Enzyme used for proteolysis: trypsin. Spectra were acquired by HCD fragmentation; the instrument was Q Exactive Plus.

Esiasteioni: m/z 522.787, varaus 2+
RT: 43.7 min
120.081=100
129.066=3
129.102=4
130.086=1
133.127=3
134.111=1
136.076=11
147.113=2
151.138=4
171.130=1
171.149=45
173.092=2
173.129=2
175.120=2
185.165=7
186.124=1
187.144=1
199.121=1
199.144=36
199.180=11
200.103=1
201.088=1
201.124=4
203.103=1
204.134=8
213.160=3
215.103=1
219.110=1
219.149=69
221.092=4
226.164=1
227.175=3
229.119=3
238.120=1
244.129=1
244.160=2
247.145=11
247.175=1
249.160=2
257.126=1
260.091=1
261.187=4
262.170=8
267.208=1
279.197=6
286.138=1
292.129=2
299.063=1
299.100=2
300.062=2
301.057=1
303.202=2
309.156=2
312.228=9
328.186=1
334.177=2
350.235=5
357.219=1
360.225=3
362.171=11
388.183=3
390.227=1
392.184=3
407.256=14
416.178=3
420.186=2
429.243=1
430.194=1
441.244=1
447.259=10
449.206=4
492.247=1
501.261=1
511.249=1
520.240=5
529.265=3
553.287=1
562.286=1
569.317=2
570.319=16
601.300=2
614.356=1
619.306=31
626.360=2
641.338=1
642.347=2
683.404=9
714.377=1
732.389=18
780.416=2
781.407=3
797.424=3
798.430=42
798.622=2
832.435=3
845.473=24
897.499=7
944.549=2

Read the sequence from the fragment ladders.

With m/z 522.787 and charge 2+, the precursor has a neutral mass of 1043.559 Da.

Take water plus a proton (19.018) as the start and read the y series from the C-terminus:
y1 151.138: +132.120 = K(+4.03)
y2 279.197: +128.059 = Q
y3 350.235: +71.038 = A
y4 407.256: +57.021 = G
y5 570.319: +163.063 = Y
y6 683.404: +113.085 = L/I
y7 798.430: +115.026 = D
y8 897.499: +99.069 = V
End of the y ladder to MH+: 147.07 = F

b ladder, read from the N-terminal end, beginning with a proton (1.007):
b2 247.145: +246.138 = a gap consistent with F + V
b3 362.171: +115.026 = D

We match the spectrum to FVDLYGAQK[+4.0251], calculated mass 1043.559 Da. Telling L from I takes more than these masses.

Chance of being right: 99%
Annotated peaks: y1 at 151.138, y2 at 279.197, y3 at 350.235, y4 at 407.256, y4++ at 204.134, y5 at 570.319, y6 at 683.404, y7 at 798.430, y8 at 897.499, b2 at 247.145, b3 at 362.171, y1-H2O at 133.127, y1-NH3 at 134.111, y2-H2O at 261.187, y2-NH3 at 262.170, y4-NH3 at 390.227, y5-NH3 at 553.287, y7-H2O at 780.416, y7-NH3 at 781.407, a2 at 219.149, a3 at 334.177, int GA at 129.066, int AQ at 200.103, int DL-CO at 201.124, int VD at 215.103, int YG at 221.092, int DL at 229.119, int GAQ at 257.126, int YGA at 292.129, int VDL at 328.186, int DLY at 392.184, int YGAQ at 420.186, int DLYG at 449.206, imm(F) at 120.081, imm(Y) at 136.076